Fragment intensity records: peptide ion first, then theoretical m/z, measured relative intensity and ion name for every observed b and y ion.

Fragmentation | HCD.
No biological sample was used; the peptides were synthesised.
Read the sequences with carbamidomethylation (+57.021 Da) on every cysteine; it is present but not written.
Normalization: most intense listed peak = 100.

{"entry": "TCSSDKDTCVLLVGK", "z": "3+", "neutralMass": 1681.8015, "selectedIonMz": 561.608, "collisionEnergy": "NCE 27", "mz": [147.113, 204.134, 262.086, 303.203, 349.118, 394.739, 397.653, 416.287, 445.262, 448.177, 528.192, 529.371, 566.823, 577.726, 624.337, 628.439, 634.268, 667.853, 711.369, 788.470, 791.384, 794.299, 889.518, 1004.544, 1055.377, 1154.445], "rel_int": [2, 11, 20, 8, 2, 1, 1, 8, 1, 1, 2, 11, 4, 4, 4, 7, 3, 13, 100, 4, 14, 2, 2, 4, 2, 2], "label": ["y1", "y2", "b2", "y3", "b3", "y7^2+", "b7^2+", "y4", "y8^2+", "b8^2+", "b9^2+", "y5", "y10^2+", "b10^2+", "y11^2+", "y6", "b11^2+", "y12^2+", "y13^2+", "y7", "y14^2+", "b7", "y8", "y9", "b9", "b10"]}

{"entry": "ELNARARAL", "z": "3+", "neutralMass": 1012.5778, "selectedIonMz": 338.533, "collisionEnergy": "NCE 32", "mz": [132.102, 203.139, 293.693, 329.211, 359.240, 386.233, 430.277, 442.775], "rel_int": [9, 5, 6, 36, 5, 100, 25, 21], "label": ["y1", "y2", "y5^2+", "y6^2+", "y3", "y7^2+", "y4", "y8^2+"]}

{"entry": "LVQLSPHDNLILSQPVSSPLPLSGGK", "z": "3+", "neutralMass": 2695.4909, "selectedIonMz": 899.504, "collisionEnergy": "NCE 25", "mz": [147.113, 204.134, 213.160, 261.156, 341.218, 348.188, 384.734, 428.250, 454.302, 461.272, 502.762, 541.334, 558.325, 559.304, 569.827, 615.846, 633.856, 671.409, 672.388, 677.372, 715.904, 733.914, 768.461, 775.446, 779.933, 828.459, 855.493, 877.994, 890.473, 921.510, 942.525, 1004.516, 1041.594, 1070.094, 1078.589, 1117.600, 1118.620, 1122.105, 1138.647, 1178.647, 1230.684, 1242.677, 1266.705, 1343.768, 1353.737, 1430.800, 1466.821, 1558.859], "rel_int": [1, 1, 7, 3, 16, 6, 1, 1, 5, 1, 3, 4, 25, 27, 68, 26, 4, 1, 19, 1, 8, 3, 28, 1, 7, 4, 16, 2, 7, 2, 32, 3, 8, 1, 2, 17, 10, 2, 100, 1, 27, 2, 3, 13, 7, 5, 2, 12], "label": ["y1", "y2", "b2", "y3", "b3", "y4", "y8^2+", "y9^2+", "b4", "y5", "b9^2+", "b5", "y6", "b10^2+", "y12^2+", "b11^2+", "y13^2+", "y7", "b12^2+", "y14^2+", "b13^2+", "y15^2+", "y8", "b7", "b14^2+", "b15^2+", "y9", "b16^2+", "b8", "b17^2+", "y10", "b9", "y11", "b20^2+", "y21^2+", "b10", "b21^2+", "y22^2+", "y12", "y23^2+", "b11", "y24^2+", "y13", "b12", "y14", "b13", "y15", "b14"]}

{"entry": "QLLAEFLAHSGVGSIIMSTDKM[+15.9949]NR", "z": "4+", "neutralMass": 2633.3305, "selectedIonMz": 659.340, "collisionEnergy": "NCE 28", "mz": [175.119, 242.150, 282.650, 355.234, 499.723, 555.314, 556.265, 564.292, 583.619, 584.311, 607.298, 644.992, 684.834, 694.015, 737.030, 760.709, 762.879, 780.367, 798.403, 806.395, 867.399, 874.925, 910.443, 966.985, 998.439], "rel_int": [16, 21, 11, 22, 12, 10, 16, 10, 24, 11, 12, 20, 16, 41, 67, 100, 27, 14, 88, 53, 29, 43, 24, 12, 23], "label": ["y1", "b2", "y4^2+", "b3", "y8^2+", "b5", "y9^2+", "y4", "y16^3+", "b11^2+", "y17^3+", "y18^3+", "y12^2+", "y19^3+", "y20^3+", "y21^3+", "y14^2+", "y6", "y22^3+", "y15^2+", "y7", "y16^2+", "y17^2+", "y18^2+", "y8"]}

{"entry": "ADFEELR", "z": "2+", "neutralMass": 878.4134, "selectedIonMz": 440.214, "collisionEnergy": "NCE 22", "mz": [175.119, 187.071, 273.648, 288.203, 334.140, 347.182, 404.695, 417.246, 463.182, 546.288, 592.225, 693.357, 705.309, 808.384], "rel_int": [9, 55, 1, 18, 9, 87, 7, 56, 4, 66, 1, 100, 1, 23], "label": ["y1", "b2", "y4^2+", "y2", "b3", "y5^2+", "y6^2+", "y3", "b4", "y4", "b5", "y5", "b6", "y6"]}

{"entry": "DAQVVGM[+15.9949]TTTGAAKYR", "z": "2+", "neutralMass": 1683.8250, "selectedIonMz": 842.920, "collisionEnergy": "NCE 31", "mz": [175.119, 187.071, 315.130, 338.182, 414.198, 466.277, 513.267, 537.314, 558.279, 570.288, 586.790, 608.352, 636.324, 665.373, 685.858, 717.324, 749.888, 766.421, 785.406, 818.371, 867.468, 968.516, 1115.551, 1172.573, 1271.641, 1370.710, 1510.721], "rel_int": [6, 13, 100, 10, 81, 7, 15, 8, 3, 6, 14, 4, 23, 16, 14, 4, 7, 16, 7, 2, 21, 30, 12, 85, 48, 9, 1], "label": ["y1", "b2", "b3", "y2", "b4", "y3", "b5", "y4", "y10^2+", "b6", "y11^2+", "y5", "y12^2+", "y6", "y13^2+", "b7", "y14^2+", "y7", "y15^2+", "b8", "y8", "y9", "y10", "y11", "y12", "y13", "b15"]}

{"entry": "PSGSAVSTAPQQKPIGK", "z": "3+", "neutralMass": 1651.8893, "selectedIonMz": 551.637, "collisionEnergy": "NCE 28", "mz": [147.113, 185.092, 204.134, 242.114, 329.146, 400.183, 414.271, 448.272, 483.790, 499.251, 534.314, 542.366, 577.830, 586.283, 627.364, 662.883, 670.425, 687.331, 706.399, 734.910, 758.368, 778.426, 798.483, 895.536, 966.573, 1067.621, 1154.653], "rel_int": [8, 19, 13, 6, 6, 12, 15, 100, 13, 16, 6, 4, 16, 7, 14, 11, 6, 7, 5, 43, 11, 68, 4, 58, 5, 2, 5], "label": ["y1", "b2", "y2", "b3", "b4", "b5", "y4", "y8^2+", "y9^2+", "b6", "y10^2+", "y5", "y11^2+", "b7", "y12^2+", "y13^2+", "y6", "b8", "y14^2+", "y15^2+", "b9", "y16^2+", "y7", "y8", "y9", "y10", "y11"]}

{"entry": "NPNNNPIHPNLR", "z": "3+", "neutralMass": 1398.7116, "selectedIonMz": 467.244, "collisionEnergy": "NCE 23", "mz": [175.119, 212.103, 250.153, 318.682, 326.146, 375.224, 402.246, 423.751, 440.189, 451.217, 480.772, 499.299, 537.794, 554.232, 594.815, 636.358, 643.342, 651.284, 749.442, 764.369, 846.494, 901.427], "rel_int": [3, 13, 8, 26, 6, 6, 1, 100, 4, 13, 19, 46, 26, 9, 34, 20, 12, 1, 1, 4, 2, 1], "label": ["y1", "b2", "y4^2+", "y5^2+", "b3", "y6^2+", "y3", "y7^2+", "b4", "b8^2+", "y8^2+", "y4", "y9^2+", "b5", "y10^2+", "y5", "y11^2+", "b6", "y6", "b7", "y7", "b8"]}

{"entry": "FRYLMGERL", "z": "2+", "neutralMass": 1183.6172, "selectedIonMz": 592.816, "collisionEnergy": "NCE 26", "mz": [132.102, 288.203, 304.177, 474.267, 519.282, 527.269, 580.324, 605.308, 711.365, 718.392, 768.386, 881.455, 897.429], "rel_int": [12, 35, 29, 23, 12, 71, 16, 30, 25, 26, 15, 100, 62], "label": ["y1", "y2", "b2", "y4", "y8^2+", "b8^2+", "b4", "y5", "b5", "y6", "b6", "y7", "b7"]}

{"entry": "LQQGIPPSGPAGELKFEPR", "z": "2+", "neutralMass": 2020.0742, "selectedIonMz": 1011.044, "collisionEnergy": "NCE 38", "mz": [175.119, 242.150, 272.172, 370.208, 427.230, 548.283, 572.311, 600.822, 676.378, 692.865, 741.391, 789.462, 975.526, 1143.616, 1200.637, 1287.669, 1384.722, 1481.775], "rel_int": [14, 30, 67, 5, 26, 6, 5, 12, 10, 35, 100, 11, 6, 15, 13, 21, 20, 80], "label": ["y1", "b2", "y2", "b3", "b4", "y4", "y10^2+", "y11^2+", "y5", "y13^2+", "y14^2+", "y6", "y8", "y10", "y11", "y12", "y13", "y14"]}